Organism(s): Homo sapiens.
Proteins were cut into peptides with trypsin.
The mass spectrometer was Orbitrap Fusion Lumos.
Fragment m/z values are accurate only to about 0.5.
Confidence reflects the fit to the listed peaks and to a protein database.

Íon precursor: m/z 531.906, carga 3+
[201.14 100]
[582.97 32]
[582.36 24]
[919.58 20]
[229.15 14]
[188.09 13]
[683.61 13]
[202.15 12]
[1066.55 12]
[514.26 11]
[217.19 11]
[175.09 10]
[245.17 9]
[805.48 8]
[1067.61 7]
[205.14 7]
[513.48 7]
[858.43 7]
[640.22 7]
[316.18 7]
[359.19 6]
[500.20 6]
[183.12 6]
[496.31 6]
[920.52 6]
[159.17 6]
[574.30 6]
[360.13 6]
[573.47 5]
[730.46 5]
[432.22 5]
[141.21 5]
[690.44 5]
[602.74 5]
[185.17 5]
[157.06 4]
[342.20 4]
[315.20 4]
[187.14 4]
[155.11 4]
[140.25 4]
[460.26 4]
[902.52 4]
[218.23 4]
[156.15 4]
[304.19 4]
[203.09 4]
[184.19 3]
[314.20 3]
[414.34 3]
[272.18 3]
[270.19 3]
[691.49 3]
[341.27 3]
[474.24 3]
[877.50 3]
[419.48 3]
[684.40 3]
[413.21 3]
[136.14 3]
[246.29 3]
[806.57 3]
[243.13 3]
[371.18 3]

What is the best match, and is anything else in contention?
DLSDPFNDEEKER (99%)

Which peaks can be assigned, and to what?
175.09	y1
201.14	a2
229.15	b2
304.19	y2
316.18	b3
413.21	b4-H2O
414.34	y3-H2O
432.22	y3
460.26	y7²⁺
582.36	y9²⁺
683.61	y11²⁺
690.44	y5
805.48	y6
806.57	y6 iso1
919.58	y7
920.52	y7 iso1
1066.55	y8
1067.61	y8 iso1

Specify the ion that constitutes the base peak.
The ion a2 accounts for m/z 201.14: the first 2 residues (DL), charge 1+, minus CO.

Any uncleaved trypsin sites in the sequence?
Yes, 1: after K11.

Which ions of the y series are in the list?
y1, y2, y3, y5, y6, y7, y8, y9 and y11.

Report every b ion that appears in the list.
b2 and b3.